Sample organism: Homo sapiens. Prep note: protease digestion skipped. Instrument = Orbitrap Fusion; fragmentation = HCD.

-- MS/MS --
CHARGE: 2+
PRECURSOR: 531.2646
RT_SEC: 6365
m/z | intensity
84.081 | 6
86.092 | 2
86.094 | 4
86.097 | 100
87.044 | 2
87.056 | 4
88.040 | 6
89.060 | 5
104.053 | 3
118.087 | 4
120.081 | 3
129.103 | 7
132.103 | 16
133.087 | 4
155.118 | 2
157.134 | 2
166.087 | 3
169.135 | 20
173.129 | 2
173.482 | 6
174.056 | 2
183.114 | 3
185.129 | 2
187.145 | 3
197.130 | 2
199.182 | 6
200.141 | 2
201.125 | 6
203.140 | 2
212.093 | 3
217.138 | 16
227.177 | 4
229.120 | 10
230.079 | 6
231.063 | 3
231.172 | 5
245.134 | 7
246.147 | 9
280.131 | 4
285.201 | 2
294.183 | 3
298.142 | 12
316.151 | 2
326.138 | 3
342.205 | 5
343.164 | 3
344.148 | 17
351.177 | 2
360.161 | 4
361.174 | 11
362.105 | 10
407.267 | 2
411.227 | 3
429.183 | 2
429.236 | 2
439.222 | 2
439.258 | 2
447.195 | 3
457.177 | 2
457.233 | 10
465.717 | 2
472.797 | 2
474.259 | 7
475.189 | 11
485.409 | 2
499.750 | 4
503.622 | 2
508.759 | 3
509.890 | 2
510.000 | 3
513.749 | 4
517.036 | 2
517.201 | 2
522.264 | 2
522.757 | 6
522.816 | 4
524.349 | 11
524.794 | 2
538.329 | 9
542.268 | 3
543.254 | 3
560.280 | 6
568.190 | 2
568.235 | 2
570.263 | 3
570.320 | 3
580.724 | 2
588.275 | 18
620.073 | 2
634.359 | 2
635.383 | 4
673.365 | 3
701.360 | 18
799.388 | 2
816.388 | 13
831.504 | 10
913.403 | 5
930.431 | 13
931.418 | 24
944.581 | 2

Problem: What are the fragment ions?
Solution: [(86.097, "Imm-L/I"), (87.056, "Imm-N"), (88.040, "Imm-D"), (104.053, "Imm-M"), (132.103, "y_1"), (217.138, "a_2"), (229.120, "y_2-NH3"), (230.079, "internal-DN"), (231.063, "internal-DD"), (245.134, "b_2"), (246.147, "y_2"), (343.164, "y_3-H2O"), (344.148, "y_3-NH3"), (360.161, "b_3"), (361.174, "y_3"), (362.105, "internal-MDD"), (447.195, "a_4"), (457.177, "b_4-H2O"), (457.233, "y_4-NH3"), (474.259, "y_4"), (475.189, "b_4"), (522.264, "prec-H2O^2"), (522.757, "prec-NH3^2"), (560.280, "a_5"), (570.263, "b_5-H2O"), (570.320, "y_5-NH3"), (588.275, "b_5"), (673.365, "a_6"), (701.360, "b_6"), (799.388, "y_7-H2O"), (816.388, "b_7"), (913.403, "b_8-NH3"), (930.431, "b_8"), (931.418, "y_8-NH3")]

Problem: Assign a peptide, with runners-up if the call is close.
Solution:
- LMDDLLDNI (confident)
Further peaks fit a co-eluting peptide: LLDPVPPVLV, charge 2, m/z 531.34; its peaks: y_1 118.087, b_2 227.177, y_2 231.172, b_3 342.205, b_4 439.258, y_5 524.349, b_5 538.329, b_6 635.383, b_8 831.504